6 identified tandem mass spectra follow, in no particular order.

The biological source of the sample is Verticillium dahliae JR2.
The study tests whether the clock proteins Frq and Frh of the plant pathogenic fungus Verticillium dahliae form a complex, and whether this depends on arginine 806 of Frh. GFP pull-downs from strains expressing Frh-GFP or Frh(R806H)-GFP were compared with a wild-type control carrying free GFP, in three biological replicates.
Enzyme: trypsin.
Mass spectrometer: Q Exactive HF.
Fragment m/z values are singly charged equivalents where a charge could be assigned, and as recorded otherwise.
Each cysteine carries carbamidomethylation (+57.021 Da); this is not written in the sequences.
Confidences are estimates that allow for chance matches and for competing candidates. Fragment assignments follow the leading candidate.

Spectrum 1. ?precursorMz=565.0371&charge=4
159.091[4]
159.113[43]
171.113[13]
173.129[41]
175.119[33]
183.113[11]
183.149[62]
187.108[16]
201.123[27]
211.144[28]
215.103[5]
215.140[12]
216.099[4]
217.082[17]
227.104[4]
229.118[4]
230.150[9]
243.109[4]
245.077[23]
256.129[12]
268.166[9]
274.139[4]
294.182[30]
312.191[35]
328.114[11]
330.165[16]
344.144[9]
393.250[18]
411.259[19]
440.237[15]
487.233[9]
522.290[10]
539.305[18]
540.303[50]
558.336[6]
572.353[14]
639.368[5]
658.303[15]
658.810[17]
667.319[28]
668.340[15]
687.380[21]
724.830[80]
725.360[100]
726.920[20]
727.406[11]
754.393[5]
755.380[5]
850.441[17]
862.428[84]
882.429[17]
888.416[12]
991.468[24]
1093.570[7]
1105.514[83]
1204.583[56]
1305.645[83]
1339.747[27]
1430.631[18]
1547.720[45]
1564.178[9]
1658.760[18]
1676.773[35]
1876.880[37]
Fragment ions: 175.119 [y1+], 440.237 [y3+], 539.305 [y4+], 862.428 [y7+], 991.468 [y8+], 1105.514 [y9+], 1204.583 [y10+], 667.319 [y11++], 724.830 [y12++], 1547.720 [y13+], 1676.773 [y14+], 888.416 [y15++], 1876.880 [y16+], 171.113 [b2+], 268.166 [b3+], 487.233 [y8-H2O++], 1430.631 [y12-H2O+], 1658.760 [y14-H2O+], 173.129 [int TV-CO], 183.113 [int TV-H2O], 183.149 [int LP-CO], 187.108 [int VD-CO], 201.123 [int TV], 211.144 [int LP], 215.103 [int VD], 215.140 [int IT], 217.082 [int DE-CO], 229.118 [int VE], 245.077 [int DE], 294.182 [int PIT-H2O], 312.191 [int PIT], 330.165 [int TVE], 344.144 [int EVD], 411.259 [int PITV], 540.303 [int PITVE], 639.368 [int PITVEV]
Leading candidate: GLPITVEVDEVNEHGEVQHR (confidence 99%)
Error: +2.6 ppm | Matched intensity: 67%

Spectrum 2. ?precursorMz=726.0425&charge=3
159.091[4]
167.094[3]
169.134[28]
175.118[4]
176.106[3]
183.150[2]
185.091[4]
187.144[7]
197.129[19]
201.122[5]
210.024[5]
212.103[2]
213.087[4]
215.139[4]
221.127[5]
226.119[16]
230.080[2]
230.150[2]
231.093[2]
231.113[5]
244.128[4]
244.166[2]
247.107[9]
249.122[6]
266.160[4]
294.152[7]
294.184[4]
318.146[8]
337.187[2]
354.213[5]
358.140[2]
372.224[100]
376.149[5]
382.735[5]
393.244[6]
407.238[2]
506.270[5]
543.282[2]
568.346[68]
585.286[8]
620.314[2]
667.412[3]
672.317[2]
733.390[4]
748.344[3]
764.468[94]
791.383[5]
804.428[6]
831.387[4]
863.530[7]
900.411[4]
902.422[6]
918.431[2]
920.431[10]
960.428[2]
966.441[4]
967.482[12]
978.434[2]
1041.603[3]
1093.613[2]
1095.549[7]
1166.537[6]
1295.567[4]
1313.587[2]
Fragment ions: 372.224 [y3+], 568.346 [y5+], 667.412 [y6+], 764.468 [y7+], 382.735 [y7++], 863.530 [y8+], 1093.613 [y10+], 249.122 [b2+], 791.383 [b8+], 920.431 [b9+], 1313.587 [b12+], 354.213 [y3-H2O+], 231.113 [b2-H2O+], 318.146 [b3-H2O+], 902.422 [b9-H2O+], 1166.537 [b11-H2O+], 1295.567 [b12-H2O+], 221.127 [a2+], 169.134 [int VP-CO], 185.091 [int SP], 197.129 [int VP], 226.119 [int PQ], 585.286 [int PSTGLE]
Leading candidate: FTSPSTGLEYTEVPVPVPQK (confidence 90%)
Error: -2.0 ppm | Matched intensity: 72% | Protein: Enoyl reductase (ER) domain-containing protein (BJF96_g10408, A0AA44W7N5)

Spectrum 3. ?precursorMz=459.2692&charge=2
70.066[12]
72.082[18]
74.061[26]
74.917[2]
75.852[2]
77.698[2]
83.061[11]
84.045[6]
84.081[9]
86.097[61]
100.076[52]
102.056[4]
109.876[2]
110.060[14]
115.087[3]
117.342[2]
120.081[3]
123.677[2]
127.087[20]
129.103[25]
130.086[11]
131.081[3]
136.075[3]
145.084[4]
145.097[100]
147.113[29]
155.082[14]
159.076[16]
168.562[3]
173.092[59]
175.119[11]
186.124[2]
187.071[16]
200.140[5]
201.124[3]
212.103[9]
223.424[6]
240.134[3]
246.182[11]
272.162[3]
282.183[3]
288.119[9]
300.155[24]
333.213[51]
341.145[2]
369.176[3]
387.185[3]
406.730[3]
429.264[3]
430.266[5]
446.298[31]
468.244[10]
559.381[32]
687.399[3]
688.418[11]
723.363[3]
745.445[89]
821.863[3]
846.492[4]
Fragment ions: 147.113 [y1+], 246.182 [y2+], 333.213 [y3+], 446.298 [y4+], 559.381 [y5+], 688.418 [y6+], 745.445 [y7+], 846.492 [y8+], 173.092 [b2+], 129.103 [y1-H2O+], 130.086 [y1-NH3+], 155.082 [b2-H2O+], 212.103 [b3-H2O+], 341.145 [b4-H2O+], 145.097 [a2+], 131.081 [int TG-CO], 159.076 [int TG], 187.071 [int GE], 201.124 [int IS], 288.119 [int TGE], 300.155 [int GEI], 72.082 [immonium V], 74.061 [immonium T], 84.045 [immonium E-H2O], 84.081 [immonium K-NH3], 86.097 [immonium L/I], 102.056 [immonium E]
Leading candidate: ATGEIISVK (confidence 99%)
Error: +1.0 ppm | Matched intensity: 76%

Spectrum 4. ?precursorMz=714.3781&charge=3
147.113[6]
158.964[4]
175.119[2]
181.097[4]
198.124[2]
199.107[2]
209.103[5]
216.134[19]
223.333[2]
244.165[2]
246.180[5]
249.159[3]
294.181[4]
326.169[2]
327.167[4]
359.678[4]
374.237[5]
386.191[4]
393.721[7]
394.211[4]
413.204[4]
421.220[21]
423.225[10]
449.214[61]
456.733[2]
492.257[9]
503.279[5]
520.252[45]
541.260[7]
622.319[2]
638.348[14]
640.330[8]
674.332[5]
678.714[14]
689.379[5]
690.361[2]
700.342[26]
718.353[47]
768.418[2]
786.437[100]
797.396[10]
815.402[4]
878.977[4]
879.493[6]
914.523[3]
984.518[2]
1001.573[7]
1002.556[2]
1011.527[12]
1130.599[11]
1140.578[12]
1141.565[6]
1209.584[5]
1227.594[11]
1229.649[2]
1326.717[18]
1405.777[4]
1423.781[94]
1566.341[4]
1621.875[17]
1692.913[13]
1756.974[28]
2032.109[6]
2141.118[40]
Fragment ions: 147.113 [y1+], 246.180 [y2+], 374.237 [y3+], 503.279 [y4+], 689.379 [y6+], 786.437 [y7+], 393.721 [y7++], 914.523 [y8+], 1001.573 [y9+], 1130.599 [y10+], 1229.649 [y11+], 1326.717 [y12+], 1423.781 [y13+], 1621.875 [y15+], 1692.913 [y16+], 449.214 [b4+], 520.252 [b5+], 718.353 [b7+], 359.678 [b7++], 815.402 [b8+], 456.733 [b9++], 1011.527 [b10+], 1140.578 [b11+], 1227.594 [b12+], 768.418 [y7-H2O+], 984.518 [y9-NH3+], 1405.777 [y13-H2O+], 700.342 [b7-H2O+], 797.396 [b8-H2O+], 1209.584 [b12-H2O+], 421.220 [a4+], 492.257 [a5+], 2141.118 [prec+], 181.097 [int PT-H2O], 198.124 [int SK-H2O], 199.107 [int PT], 209.103 [int HA], 216.134 [int SK], 294.181 [int PPV], 326.169 [int PVE], 413.204 [int PVES], 423.225 [int PPVE], 541.260 [int PSVEQ], 638.348 [int PPVESK], 640.330 [int PSVEQV]
Leading candidate: (-17.03)-QTVHAPTPPVESKPSVEQVK (confidence 99%)
Error: -1.8 ppm | Matched intensity: 87%

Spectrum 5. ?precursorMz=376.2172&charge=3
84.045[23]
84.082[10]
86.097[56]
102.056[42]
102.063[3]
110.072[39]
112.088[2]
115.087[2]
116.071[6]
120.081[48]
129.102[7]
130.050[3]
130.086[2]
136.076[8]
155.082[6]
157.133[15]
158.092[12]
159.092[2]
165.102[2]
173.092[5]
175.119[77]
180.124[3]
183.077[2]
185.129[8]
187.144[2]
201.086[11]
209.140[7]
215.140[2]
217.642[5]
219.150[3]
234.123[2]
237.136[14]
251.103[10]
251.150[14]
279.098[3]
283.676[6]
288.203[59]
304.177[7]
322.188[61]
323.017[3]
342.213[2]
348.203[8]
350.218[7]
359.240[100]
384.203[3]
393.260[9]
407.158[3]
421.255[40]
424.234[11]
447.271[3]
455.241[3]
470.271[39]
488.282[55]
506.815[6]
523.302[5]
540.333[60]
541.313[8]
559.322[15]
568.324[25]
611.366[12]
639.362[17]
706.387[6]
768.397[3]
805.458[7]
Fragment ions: 175.119 [y1+], 288.203 [y2+], 359.240 [y3+], 180.124 [y3++], 488.282 [y4+], 559.322 [y5+], 706.387 [y6+], 805.458 [y7+], 185.129 [b2+], 322.188 [b3+], 421.255 [b4+], 568.324 [b5+], 639.362 [b6+], 158.092 [y1-NH3+], 342.213 [y3-NH3+], 470.271 [y4-H2O+], 541.313 [y5-H2O+], 304.177 [b3-H2O+], 157.133 [a2+], 393.260 [a4+], 540.333 [a5+], 611.366 [a6+], 173.092 [int AE-CO], 183.077 [int AE-H2O], 201.086 [int AE], 209.140 [int HV-CO], 237.136 [int HV], 251.150 [int LH], 350.218 [int LHV], 384.203 [int HVF], 455.241 [int HVFA], 84.045 [immonium E-H2O], 86.097 [immonium L/I], 102.056 [immonium E], 110.072 [immonium H], 112.088 [immonium R-NH3], 120.081 [immonium F]
Leading candidate: ALHVFAEALR (confidence 99%)
Error: +0.3 ppm | Matched intensity: 88%

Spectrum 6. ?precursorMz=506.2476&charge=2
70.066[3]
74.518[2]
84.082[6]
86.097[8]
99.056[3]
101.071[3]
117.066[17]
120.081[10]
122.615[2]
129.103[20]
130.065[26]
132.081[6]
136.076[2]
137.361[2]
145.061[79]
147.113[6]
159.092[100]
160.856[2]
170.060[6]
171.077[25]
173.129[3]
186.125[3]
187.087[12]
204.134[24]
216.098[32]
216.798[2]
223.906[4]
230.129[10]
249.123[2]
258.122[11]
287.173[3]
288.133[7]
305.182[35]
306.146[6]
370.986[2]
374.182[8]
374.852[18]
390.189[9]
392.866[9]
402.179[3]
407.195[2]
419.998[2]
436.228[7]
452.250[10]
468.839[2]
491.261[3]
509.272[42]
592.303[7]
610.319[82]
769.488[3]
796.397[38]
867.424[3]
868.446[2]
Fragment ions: 147.113 [y1+], 204.134 [y2+], 305.182 [y3+], 452.250 [y4+], 509.272 [y5+], 610.319 [y6+], 796.397 [y7+], 145.061 [b2+], 216.098 [b3+], 402.179 [b4+], 129.103 [y1-H2O+], 186.125 [y2-H2O+], 287.173 [y3-H2O+], 491.261 [y5-H2O+], 592.303 [y6-H2O+], 390.189 [y7-NH3++], 117.066 [a2+], 374.182 [a4+], 230.129 [int AW-CO], 249.123 [int FT], 258.122 [int AW], 288.133 [int WT], 306.146 [int TGF], 407.195 [int TGFT], 84.082 [immonium K-NH3], 120.081 [immonium F], 159.092 [immonium W]
Leading candidate: SGAWTGFTGK (confidence 99%)
Error: -1.5 ppm | Matched intensity: 78%